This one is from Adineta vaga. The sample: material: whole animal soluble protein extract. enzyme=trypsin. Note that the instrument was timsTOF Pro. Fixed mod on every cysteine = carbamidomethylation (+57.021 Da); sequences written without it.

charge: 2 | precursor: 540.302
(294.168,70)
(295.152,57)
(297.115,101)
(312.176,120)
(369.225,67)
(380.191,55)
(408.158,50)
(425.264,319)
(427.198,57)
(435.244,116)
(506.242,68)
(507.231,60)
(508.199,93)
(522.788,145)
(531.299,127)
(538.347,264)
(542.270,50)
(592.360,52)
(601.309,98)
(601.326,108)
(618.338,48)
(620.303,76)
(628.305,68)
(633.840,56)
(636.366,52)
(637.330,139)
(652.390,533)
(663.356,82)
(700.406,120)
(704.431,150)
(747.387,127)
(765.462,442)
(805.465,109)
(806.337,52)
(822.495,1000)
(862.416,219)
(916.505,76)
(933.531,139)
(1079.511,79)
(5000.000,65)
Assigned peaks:
294.168	y2-18
295.152	y2-17
297.115	b3-18
312.176	y2
425.264	y3
531.299	p-18^2+
538.347	y4
637.330	b6-18
652.390	y5
765.462	y6
805.465	y7-17
822.495	y7
933.531	y8-17
Proposed sequence: EQGLNIIHR (secure)
Theoretical neutral mass: 1078.5883 Da | Matched intensity: 60% | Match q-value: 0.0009 | Measured neutral mass: 1078.589 Da